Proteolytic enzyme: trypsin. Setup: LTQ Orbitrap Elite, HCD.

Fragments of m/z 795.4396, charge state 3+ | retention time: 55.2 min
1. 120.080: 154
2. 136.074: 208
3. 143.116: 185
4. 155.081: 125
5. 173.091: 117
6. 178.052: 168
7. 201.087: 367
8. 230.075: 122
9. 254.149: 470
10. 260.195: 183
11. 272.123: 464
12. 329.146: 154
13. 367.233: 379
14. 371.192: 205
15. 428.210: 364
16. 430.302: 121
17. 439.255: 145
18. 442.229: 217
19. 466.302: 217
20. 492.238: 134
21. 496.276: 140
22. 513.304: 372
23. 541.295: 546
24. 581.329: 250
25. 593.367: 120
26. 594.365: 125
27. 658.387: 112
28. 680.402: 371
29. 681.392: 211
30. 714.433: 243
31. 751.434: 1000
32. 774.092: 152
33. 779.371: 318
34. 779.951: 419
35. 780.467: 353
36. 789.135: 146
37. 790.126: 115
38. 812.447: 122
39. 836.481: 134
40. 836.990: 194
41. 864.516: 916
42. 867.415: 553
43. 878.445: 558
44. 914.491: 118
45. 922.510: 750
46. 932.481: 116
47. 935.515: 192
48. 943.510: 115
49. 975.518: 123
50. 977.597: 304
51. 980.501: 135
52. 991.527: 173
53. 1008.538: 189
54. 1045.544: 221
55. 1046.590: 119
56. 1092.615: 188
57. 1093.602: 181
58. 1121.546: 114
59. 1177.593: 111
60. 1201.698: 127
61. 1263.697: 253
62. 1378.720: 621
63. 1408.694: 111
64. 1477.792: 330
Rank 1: AEAVGIPGVIVDGNDLLASYAVIK (confidence 0.99)
Formula: C108H178N26O34
Share of listed intensity explained: 59%
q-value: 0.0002
Neutral mass: 2383.297 Da
Peak annotations: 136.074: Y immonium, 155.081: internal-PG, 173.091: a2, 201.087: b2, 230.075: internal-ND, 254.149: internal-PGV, 260.195: y2, 272.123: b3, 367.233: internal-VGIP, 371.192: b4, 428.210: b5, 430.302: y4, 466.302: internal-PGVIV, 513.304: a6, 541.295: b6, 581.329: internal-PGVIVD, 593.367: y5, 680.402: y6, 751.434: y7, 836.481: y16-18^2, 836.990: y16-18^2 M+1, 864.516: y8, 922.510: y18^2, 977.597: y9, 1092.615: y10, 1263.697: y12, 1378.720: y13, 1477.792: y14